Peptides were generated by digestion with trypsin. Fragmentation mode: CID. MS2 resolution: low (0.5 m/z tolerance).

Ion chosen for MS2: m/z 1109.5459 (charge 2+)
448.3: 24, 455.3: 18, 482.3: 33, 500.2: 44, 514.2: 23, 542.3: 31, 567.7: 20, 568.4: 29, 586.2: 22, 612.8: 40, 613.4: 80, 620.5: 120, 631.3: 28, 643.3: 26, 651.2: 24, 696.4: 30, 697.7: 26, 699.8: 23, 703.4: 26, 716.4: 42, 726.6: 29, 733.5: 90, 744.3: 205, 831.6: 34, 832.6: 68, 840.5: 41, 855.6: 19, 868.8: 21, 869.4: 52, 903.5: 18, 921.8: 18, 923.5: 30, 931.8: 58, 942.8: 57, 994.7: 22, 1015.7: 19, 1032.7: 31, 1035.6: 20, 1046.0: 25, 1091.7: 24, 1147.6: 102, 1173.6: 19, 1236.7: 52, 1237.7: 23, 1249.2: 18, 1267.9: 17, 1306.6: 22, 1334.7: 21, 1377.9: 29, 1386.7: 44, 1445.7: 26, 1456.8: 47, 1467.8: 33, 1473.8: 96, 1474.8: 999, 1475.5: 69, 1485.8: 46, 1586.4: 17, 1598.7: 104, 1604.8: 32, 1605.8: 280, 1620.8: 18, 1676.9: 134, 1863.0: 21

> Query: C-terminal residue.
That is lysine (K).

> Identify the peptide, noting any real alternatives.
LELWAMPTEDEAVISTYNK[+8.0142] (99%)

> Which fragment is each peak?
542.3 b4; 613.4 b5; 620.5 y5; 726.6 b6-H2O; 733.5 y6; 744.3 b6; 832.6 y7; 903.5 y8; 1032.7 y9; 1147.6 y10; 1377.9 y12; 1386.7 b12; 1456.8 y13-H2O; 1467.8 b13-H2O; 1474.8 y13; 1485.8 b13; 1598.7 b14; 1605.8 y14; 1676.9 y15; 1863.0 y16

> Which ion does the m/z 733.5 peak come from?
Peak m/z 733.5 -> y6: the last 6 residues (ISTYNK), charge 1+.

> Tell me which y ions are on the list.
y5, y6, y7, y8, y9, y10, y12, y13, y14, y15 and y16.